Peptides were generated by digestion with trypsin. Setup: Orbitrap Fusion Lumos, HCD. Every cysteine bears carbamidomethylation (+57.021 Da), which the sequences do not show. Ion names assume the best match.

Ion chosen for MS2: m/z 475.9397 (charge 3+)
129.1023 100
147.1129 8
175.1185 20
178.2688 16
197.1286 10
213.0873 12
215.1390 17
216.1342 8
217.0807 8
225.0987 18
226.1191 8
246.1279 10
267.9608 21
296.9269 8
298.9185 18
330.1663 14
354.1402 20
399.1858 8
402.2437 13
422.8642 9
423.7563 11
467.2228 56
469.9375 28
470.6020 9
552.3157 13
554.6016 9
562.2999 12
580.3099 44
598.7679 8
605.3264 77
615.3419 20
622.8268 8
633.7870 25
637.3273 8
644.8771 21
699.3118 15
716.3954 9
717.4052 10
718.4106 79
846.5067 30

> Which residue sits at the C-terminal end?
Arginine (R)

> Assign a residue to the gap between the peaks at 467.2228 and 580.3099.
It works out to 113.0871, which fits leucine or isoleucine (L/I) (residue mass 113.0841).

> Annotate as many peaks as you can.
718.4106: y6 | 605.3264: y5 | 467.2228: b4 | 580.3099: b5 | 846.5067: y7 | 469.9375: p-H2O+++ | 644.8771: y11++ | 175.1185: y1 | 354.1402: b3 | 225.0987: b2 | 330.1663: int. SEI | 402.2437: b7-H2O++ | 552.3157: a5 | 562.2999: b5-H2O | 423.7563: y7++ | 217.0807: int. SE

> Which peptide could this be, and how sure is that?
1. HSEIIKLETSIR (confidence 99%)